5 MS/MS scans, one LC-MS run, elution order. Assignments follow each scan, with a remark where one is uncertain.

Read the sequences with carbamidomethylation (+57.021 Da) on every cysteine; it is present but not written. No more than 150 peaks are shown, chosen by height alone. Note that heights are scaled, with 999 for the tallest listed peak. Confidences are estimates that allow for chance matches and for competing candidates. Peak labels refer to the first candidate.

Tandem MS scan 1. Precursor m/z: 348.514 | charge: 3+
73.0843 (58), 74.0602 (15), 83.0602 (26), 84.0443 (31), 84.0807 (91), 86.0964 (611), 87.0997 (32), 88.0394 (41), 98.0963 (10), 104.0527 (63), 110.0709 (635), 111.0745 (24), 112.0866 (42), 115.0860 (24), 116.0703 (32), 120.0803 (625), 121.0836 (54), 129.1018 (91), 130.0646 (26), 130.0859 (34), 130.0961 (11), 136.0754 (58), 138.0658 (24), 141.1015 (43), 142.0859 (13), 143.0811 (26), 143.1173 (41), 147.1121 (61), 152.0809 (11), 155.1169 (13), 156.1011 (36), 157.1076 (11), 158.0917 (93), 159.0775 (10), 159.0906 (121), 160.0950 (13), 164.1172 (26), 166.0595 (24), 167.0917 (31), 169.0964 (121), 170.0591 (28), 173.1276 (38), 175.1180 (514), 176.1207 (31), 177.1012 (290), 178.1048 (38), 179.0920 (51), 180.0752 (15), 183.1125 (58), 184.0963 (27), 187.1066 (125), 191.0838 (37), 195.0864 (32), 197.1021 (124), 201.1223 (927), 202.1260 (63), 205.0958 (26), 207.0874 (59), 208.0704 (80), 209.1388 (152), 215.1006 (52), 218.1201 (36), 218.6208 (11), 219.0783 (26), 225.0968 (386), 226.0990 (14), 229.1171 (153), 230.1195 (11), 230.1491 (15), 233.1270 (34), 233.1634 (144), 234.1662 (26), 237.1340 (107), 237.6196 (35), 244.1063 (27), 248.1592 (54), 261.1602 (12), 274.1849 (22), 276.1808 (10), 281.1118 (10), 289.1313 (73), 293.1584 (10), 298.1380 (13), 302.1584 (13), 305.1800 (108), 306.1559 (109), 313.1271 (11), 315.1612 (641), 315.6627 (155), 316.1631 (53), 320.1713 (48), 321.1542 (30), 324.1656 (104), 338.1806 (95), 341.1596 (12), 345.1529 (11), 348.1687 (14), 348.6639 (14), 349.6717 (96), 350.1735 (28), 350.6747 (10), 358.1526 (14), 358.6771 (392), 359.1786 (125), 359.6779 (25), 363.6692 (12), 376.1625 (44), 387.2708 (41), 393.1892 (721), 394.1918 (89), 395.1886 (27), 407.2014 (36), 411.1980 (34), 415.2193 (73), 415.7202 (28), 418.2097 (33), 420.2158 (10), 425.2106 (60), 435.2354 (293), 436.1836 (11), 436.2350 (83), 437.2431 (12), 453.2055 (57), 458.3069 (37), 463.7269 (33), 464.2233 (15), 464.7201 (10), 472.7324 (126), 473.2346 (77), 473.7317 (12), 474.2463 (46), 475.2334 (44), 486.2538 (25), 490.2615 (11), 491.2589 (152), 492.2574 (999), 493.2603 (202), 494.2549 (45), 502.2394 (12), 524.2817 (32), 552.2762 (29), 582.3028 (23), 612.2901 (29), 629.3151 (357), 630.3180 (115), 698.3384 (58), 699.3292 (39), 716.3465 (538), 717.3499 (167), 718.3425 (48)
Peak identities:
| m/z | ion |
|---|---|
| 175.1180 | y1 +R |
| 306.1559 | y2 +M |
| 393.1892 | y3 +S |
| 492.2574 | y4 +V |
| 629.3151 | y5 +H |
| 315.1612 | y5(2+) |
| 716.3465 | y6 +S |
| 358.6771 | y6(2+) |
| 472.7324 | y8(2+) +DL |
| 215.1006 | b2 +VD |
| 415.2193 | b4 +LS |
| 552.2762 | b5 +H |
| 157.1076 | y1-H2O |
| 158.0917 | y1-NH3 |
| 289.1313 | y2-NH3 |
| 376.1625 | y3-NH3 |
| 474.2463 | y4-H2O |
| 475.2334 | y4-NH3 |
| 612.2901 | y5-NH3 |
| 698.3384 | y6-H2O |
| 463.7269 | y8-H2O(2+) |
| 187.1066 | a2 |
| 524.2817 | a5 |
| 173.1276 | int. LS-CO |
| 183.1125 | int. LS-H2O |
| 191.0838 | int. SM-CO |
| 197.1021 | int. SH-CO |
| 201.1223 | int. LS |
| 207.0874 | int. SH-H2O |
| 209.1388 | int. HV-CO |
| 219.0783 | int. SM |
| 225.0968 | int. SH |
| 229.1171 | int. DL |
| 237.1340 | int. HV |
| 320.1713 | int. LSH-H2O |
| 324.1656 | int. SHV |
| 338.1806 | int. LSH |
| 411.1980 | int. SHVS |
| 453.2055 | int. DLSH |
| 86.0964 | imm L/I |
| 88.0394 | imm D |
| 104.0527 | imm M |
| 110.0709 | imm H |
| 112.0866 | imm R-NH3 |
| 87.0997 | imm L/I 13C |
| 111.0745 | imm H 13C |
| 176.1207 | y1 13C |
| 202.1260 | int. LS 13C |
| 226.0990 | int. SH 13C |
| 230.1195 | int. DL 13C |
| 315.6627 | y5(2+) 13C |
| 316.1631 | y5(2+) 13C2 |
| 359.1786 | y6(2+) 13C |
| 359.6779 | y6(2+) 13C2 |
| 394.1918 | y3 13C |
| 473.2346 | y8(2+) 13C |
| 473.7317 | y8(2+) 13C2 |
| 493.2603 | y4 13C |
| 630.3180 | y5 13C |
| 717.3499 | y6 13C |
Best candidate: VDLSHVSMR, 0.99
Elemental formula: C43H74N14O14S | Intensity explained: 70% | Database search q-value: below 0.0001

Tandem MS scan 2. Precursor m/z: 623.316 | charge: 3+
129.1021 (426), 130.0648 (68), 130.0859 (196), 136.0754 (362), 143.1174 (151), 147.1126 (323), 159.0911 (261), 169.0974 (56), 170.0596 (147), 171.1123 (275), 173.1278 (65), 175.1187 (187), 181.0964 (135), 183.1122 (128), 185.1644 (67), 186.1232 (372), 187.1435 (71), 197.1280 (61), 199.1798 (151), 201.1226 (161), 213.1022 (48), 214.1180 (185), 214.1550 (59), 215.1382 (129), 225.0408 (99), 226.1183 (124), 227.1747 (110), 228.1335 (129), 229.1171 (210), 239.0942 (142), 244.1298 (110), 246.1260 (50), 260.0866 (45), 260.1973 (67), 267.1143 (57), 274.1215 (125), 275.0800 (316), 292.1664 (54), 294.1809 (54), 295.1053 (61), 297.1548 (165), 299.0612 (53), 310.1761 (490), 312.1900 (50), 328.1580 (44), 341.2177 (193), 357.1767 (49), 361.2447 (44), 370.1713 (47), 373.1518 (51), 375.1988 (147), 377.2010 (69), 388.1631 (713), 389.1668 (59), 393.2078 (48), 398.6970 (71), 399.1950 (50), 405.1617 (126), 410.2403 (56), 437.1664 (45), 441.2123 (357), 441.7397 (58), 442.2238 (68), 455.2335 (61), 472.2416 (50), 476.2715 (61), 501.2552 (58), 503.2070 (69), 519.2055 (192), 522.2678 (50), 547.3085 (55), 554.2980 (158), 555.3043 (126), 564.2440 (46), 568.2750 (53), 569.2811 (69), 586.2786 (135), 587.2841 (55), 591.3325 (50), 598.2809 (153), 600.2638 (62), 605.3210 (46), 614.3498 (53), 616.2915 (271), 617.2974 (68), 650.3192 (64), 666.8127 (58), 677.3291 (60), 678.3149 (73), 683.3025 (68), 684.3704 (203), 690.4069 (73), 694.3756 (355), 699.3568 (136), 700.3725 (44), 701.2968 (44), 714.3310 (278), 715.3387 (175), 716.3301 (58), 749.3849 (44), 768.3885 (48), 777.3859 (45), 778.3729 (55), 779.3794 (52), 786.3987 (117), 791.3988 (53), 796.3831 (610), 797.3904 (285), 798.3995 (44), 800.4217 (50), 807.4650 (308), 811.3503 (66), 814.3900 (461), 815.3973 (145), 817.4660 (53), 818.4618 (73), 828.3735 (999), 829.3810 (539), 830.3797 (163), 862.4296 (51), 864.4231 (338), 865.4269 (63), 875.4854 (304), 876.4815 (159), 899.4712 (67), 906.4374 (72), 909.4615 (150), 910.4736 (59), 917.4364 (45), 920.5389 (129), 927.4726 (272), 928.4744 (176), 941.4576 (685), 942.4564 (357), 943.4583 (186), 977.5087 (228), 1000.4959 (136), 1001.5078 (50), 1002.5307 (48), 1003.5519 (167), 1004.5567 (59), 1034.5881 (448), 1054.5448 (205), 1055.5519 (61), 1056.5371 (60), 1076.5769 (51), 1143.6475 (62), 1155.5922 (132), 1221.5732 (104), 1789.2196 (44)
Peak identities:
| m/z | ion |
|---|---|
| 147.1126 | y1 +K |
| 310.1761 | y2 +Y |
| 441.2123 | y3 +M |
| 554.2980 | y4 +L |
| 714.3310 | y5 +C |
| 828.3735 | y6 +N |
| 941.4576 | y7 +L |
| 1054.5448 | y8 +L |
| 1155.5922 | y9 +T |
| 229.1171 | b2 +ID |
| 472.2416 | b4 +KD |
| 616.2915 | b6 +GS |
| 357.1767 | b7(2+) +P |
| 814.3900 | b8 +T |
| 927.4726 | b9 +L |
| 129.1021 | y1-H2O |
| 130.0859 | y1-NH3 |
| 292.1664 | y2-H2O |
| 811.3503 | y6-NH3 |
| 598.2809 | b6-H2O |
| 796.3831 | b8-H2O |
| 398.6970 | b8-H2O(2+) |
| 909.4615 | b9-H2O |
| 455.2335 | b9-H2O(2+) |
| 569.2811 | b11-NH3(2+) |
| 201.1226 | a2 |
| 786.3987 | a8 |
| 260.0866 | int. DGS |
| 294.1809 | int. PTL-H2O |
| 312.1900 | int. PTL |
| 341.2177 | int. LLN |
| 388.1631 | int. LNC |
| 405.1617 | int. CLM |
| 519.2055 | int. NCLM |
| 136.0754 | imm Y |
| 389.1668 | int. LNC 13C |
| 399.1950 | b8-H2O(2+) 13C |
| 617.2974 | b6 13C |
| 715.3387 | y5 13C |
| 797.3904 | b8-H2O 13C |
| 798.3995 | b8-H2O 13C2 |
| 815.3973 | b8 13C |
| 829.3810 | y6 13C |
| 830.3797 | y6 13C2 |
| 928.4744 | b9 13C |
| 942.4564 | y7 13C |
| 943.4583 | y7 13C2 |
| 1055.5519 | y8 13C |
Best candidate: IDKDGSPTLLNCLMYK, 0.99
Elemental formula: C81H134N20O26S2 | Intensity explained: 51% | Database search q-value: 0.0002 | Protein: Dolichyl-diphosphooligosaccharide--protein glycosyltransferase subunit STT3A (MEDL_68495, A0A8S3VH14)

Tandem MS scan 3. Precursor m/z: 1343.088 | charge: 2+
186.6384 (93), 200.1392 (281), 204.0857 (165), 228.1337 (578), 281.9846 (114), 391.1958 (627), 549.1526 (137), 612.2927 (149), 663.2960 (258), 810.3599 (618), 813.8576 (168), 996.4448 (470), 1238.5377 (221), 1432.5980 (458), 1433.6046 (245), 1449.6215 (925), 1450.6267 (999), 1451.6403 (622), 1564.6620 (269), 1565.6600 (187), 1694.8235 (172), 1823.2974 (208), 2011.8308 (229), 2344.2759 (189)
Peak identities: -
Best candidate: unassigned

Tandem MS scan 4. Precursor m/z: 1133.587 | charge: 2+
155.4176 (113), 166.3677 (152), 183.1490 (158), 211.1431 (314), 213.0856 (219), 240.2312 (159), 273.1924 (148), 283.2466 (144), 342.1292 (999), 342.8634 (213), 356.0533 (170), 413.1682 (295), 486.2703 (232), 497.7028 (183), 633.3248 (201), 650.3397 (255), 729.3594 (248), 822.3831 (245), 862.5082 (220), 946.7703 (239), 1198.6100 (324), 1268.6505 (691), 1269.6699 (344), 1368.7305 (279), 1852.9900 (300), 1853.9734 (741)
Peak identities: -
Best candidate: unidentified

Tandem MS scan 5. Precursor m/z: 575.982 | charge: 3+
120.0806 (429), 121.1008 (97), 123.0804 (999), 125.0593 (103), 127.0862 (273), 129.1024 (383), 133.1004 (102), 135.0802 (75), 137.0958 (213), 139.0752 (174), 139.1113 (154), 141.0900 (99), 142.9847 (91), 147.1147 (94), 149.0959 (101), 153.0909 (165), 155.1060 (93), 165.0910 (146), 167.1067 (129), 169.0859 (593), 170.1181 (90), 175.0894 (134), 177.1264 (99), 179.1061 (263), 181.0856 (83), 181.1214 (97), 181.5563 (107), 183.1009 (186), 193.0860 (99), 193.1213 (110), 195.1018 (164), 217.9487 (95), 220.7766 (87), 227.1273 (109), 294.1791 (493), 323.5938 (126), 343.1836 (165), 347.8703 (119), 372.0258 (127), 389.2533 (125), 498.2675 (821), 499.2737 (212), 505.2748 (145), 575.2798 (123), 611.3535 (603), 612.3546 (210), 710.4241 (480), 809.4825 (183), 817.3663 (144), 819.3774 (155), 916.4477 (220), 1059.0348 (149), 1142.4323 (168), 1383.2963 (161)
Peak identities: -
Best candidate: none found

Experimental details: Sample from Mytilus edulis. Conditions of this sample: material: digestive gland mitochondria; extract: phosphoprotein enrichment; treatment: hypoxia-reoxygenation (10 min anoxia, 15 min reoxygenation). Protein digestion was performed with trypsin. Mass spectrometer: Q Exactive.